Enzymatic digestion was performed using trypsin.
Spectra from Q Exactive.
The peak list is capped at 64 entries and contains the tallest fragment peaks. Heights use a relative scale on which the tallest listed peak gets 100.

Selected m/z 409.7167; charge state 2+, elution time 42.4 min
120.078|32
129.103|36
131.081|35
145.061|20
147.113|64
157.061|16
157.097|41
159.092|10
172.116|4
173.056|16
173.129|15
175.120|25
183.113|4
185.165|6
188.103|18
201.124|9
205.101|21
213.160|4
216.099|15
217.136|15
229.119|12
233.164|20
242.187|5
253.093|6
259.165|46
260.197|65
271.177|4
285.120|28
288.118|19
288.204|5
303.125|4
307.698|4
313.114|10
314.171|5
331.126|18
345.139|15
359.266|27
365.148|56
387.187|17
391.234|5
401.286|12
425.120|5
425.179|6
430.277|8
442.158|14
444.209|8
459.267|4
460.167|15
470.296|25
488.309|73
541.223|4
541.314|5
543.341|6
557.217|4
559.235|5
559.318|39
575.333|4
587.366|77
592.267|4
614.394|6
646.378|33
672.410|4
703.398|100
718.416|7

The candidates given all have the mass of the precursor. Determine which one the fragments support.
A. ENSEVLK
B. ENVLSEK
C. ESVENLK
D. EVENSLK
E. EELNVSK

A, which is ENSEVLK. Tally of matched b and y ions: 8 for A, 2 for B, 3 for C, 4 for D and 1 for E.

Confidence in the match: confident, 98%
Ion assignments:
y1+ 147.113
y2+ 260.197
y3+ 359.266
y4+ 488.309
y5+ 575.333
b3+ 331.126
b4+ 460.167
b5+ 559.235
y1-H2O+ 129.103
y2-H2O+ 242.187
y4-H2O+ 470.296
b3-H2O+ 313.114
b4-H2O+ 442.158
b5-H2O+ 541.223
a2+ 216.099
a3+ 303.125